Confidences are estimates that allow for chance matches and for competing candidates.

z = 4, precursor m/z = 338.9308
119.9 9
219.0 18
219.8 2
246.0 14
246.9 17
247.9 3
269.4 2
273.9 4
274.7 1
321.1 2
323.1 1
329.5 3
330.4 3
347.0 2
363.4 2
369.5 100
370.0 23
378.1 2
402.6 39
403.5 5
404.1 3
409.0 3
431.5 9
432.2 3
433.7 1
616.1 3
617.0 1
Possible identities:
* FVYHLSDLCKK (0.99)
Formula: C63H97N15O16S
Backbone bonds with an ion: 5 of 10
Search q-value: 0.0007
From protein: Immunoglobulin J chain (JCHAIN, P01591)
Protein positions: 83-93
Organism: Homo sapiens
Observed mass: 1351.694 Da
Residues the ladder does not order: Y3-H4, L5-D7, C9-K11
Fragment ions: 119.9 immonium F, 219.0 a2, 246.0 y4 2+, 369.5 y9 3+, 378.1 y3, 402.6 y10 3+, 404.1 y7 2+, 431.5 b7 2+

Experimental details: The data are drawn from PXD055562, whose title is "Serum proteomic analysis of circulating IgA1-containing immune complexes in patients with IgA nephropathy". The analysed material came from Homo sapiens. The digestion used trypsin. Note that the instrument was LTQ Orbitrap Velos. Fragment m/z values are accurate only to about 0.5.